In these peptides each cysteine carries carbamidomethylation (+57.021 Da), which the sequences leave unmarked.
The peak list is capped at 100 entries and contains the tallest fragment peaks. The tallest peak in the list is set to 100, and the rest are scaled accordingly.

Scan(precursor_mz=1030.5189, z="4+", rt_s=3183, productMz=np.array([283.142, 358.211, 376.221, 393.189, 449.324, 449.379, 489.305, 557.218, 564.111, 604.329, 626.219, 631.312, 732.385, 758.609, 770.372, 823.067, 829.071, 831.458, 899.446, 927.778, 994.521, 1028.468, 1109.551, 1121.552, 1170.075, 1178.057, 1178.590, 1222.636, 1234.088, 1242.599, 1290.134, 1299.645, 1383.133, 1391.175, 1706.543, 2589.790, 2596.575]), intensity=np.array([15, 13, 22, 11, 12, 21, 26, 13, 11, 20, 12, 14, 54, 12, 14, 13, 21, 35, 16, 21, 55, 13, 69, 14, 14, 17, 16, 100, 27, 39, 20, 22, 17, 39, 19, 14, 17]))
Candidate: QTENTLKEGNDILEEANRLADEINSVIDYVQDIQTK
Estimated confidence: 0.90
PTMs: none
Molecular formula: C174H284N48O67
Theoretical neutral mass: 4118.0291 Da
Explained intensity: 60%
Cleavages seen: 9 of 35
Stretches of unproven order: Q1-E22, I23-V26, Q34-K36
Fragment ions:
m/z 358.21: y3-H2O
m/z 376.22: y3
m/z 489.31: y4
m/z 557.22: b5-NH3
m/z 604.33: y5
m/z 732.39: y6
m/z 831.46: y7
m/z 994.52: y8
m/z 1109.55: y9
m/z 1222.64: y10
m/z 1234.09: b22-NH3++
m/z 1242.60: b22++
m/z 1290.13: b23-H2O++
m/z 1391.18: b25-NH3++

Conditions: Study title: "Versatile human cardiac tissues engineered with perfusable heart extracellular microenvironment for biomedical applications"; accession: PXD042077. Biological source: Sus scrofa domesticus. Conditions of this sample: material: decellularized heart extracellular matrix hydrogel. The protease here was trypsin. Acquisition: HCD on Q Exactive HF.